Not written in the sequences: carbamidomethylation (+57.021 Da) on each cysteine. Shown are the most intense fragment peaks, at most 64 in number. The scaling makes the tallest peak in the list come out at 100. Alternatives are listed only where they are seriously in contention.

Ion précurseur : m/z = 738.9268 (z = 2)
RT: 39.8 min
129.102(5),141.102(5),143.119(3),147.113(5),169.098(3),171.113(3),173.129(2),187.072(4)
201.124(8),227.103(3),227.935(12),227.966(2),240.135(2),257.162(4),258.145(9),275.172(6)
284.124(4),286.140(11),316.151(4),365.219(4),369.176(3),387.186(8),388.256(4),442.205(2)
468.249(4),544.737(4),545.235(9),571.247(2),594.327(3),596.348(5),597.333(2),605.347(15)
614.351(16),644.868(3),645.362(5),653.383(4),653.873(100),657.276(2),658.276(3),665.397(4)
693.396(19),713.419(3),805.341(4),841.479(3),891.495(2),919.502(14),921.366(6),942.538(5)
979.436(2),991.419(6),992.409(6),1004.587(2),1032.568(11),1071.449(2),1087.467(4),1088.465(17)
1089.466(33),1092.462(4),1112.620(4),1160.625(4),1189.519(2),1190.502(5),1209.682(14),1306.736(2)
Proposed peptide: VAPPGLTQVPQ(+0.98)IQK
Confidence: 95%
Measured neutral mass: 1475.839 Da
Fragment matches: {"y12 2+": 653.873, "y5": 614.351, "y11 2+": 605.347, "y11": 1209.682, "y2-NH3": 258.145, "y2": 275.172, "y12-NH3 2+": 645.362, "y1": 147.113, "y1-H2O": 129.102, "internal AP-CO": 141.102, "y2-H2O": 257.162, "b4": 365.219, "y3": 388.256, "internal PQ(+0.98)IQ": 468.249, "y6": 713.419, "y12-H2O 2+": 644.868, "internal AP": 169.098, "internal PPGLTQ": 594.327, "b2": 171.113, "internal PQ(+0.98)": 227.103, "a2": 143.119, "y7": 841.479, "y12": 1306.736}

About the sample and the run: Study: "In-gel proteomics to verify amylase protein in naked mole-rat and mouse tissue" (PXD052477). The study's record names Mus musculus and Heterocephalus glaber. Digestion of the proteins employed trypsin. Instrument: Orbitrap Exploris 480 (fragmentation by HCD).